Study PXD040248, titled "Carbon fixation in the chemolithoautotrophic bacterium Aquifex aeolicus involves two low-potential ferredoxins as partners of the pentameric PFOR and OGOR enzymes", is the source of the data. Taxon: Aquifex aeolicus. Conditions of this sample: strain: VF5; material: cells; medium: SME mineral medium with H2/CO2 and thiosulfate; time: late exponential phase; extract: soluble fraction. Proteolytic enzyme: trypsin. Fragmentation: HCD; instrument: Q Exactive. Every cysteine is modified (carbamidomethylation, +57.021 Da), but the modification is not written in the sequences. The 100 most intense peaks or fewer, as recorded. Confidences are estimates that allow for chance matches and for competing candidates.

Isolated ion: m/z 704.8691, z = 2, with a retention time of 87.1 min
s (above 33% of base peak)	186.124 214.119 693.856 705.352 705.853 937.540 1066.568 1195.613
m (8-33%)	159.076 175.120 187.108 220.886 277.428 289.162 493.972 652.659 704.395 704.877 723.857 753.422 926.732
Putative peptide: NVEEALTETFKK
Estimated confidence: 90%
Molecular formula: C62H101N15O22
Mass error: -0.6 ppm
Matched intensity: 42%
Bond coverage: 4 of 11
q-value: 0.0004
Protein: Adhesion B (yfeA, O66870)
Position in protein: 129-140
Protein's organism: Aquifex aeolicus
Observed mass: 1407.724 Da
Identified fragments: a2 186.12 | b2 214.12 | y6 753.42 | y8 937.54 | y9 1066.57 | y10 1195.61